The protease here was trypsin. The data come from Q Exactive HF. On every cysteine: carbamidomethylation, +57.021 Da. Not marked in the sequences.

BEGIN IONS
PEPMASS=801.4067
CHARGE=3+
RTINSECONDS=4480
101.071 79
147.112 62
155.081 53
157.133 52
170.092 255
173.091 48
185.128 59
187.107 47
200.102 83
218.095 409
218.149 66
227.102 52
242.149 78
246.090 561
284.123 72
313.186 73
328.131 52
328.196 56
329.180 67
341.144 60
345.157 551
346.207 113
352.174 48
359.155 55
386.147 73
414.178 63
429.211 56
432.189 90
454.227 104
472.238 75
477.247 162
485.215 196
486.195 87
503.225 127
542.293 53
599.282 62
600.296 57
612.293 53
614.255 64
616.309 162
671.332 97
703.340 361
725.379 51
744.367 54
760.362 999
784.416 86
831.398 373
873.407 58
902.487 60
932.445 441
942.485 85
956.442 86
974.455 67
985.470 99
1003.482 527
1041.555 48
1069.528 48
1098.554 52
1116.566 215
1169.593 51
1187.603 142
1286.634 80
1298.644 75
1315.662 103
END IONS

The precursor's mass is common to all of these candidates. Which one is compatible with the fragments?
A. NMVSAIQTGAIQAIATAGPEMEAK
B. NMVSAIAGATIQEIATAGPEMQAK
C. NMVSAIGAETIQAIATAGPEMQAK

Answer C: NMVSAIGAETIQAIATAGPEMQAK. A count of matched b and y ions gives 8 for A, 18 for B and 22 for C.

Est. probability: 99%
Peaks accounted for: 760.362 (y(7)), 246.090 (b(2)), 345.157 (b(3)), 1003.482 (y(10)), 932.445 (y(9)), 218.095 (a(2)), 831.398 (y(8)), 703.340 (y(6)), 1116.566 (y(11)), 485.215 (b(5)-H2O), 616.309 (b(6)), 477.247 (y(4)), 1187.603 (y(12)), 503.225 (b(5)), 346.207 (y(3)), 1315.662 (y(13)), 985.470 (y(10)-H2O), 432.189 (b(4)), 486.195 (b(5)-NH3), 956.442 (b(10)-H2O), 200.102 (internal QA), 1286.634 (b(13)), 101.071 (Imm-Q), 242.149 (internal IQ), 1298.644 (y(13)-NH3), 472.238 (internal ETIQ), 313.186 (internal IQA), 284.123 (internal GPE), 329.180 (y(3)-NH3), 974.455 (b(10)), 218.149 (y(2)), 414.178 (b(4)-H2O), 599.282 (b(6)-NH3), 147.112 (y(1)), 185.128 (internal AI), 873.407 (b(9)), 328.196 (y(3)-H2O), 359.155 (internal GAET), 744.367 (b(8)), 155.081 (internal GP), 157.133 (internal AI-CO), 328.131 (b(3)-NH3), 1098.554 (y(11)-H2O), 227.102 (internal PE), 1169.593 (y(12)-H2O), 352.174 (y(6)++), 1069.528 (b(11)-H2O), 173.091 (internal AT), 187.107 (internal VS)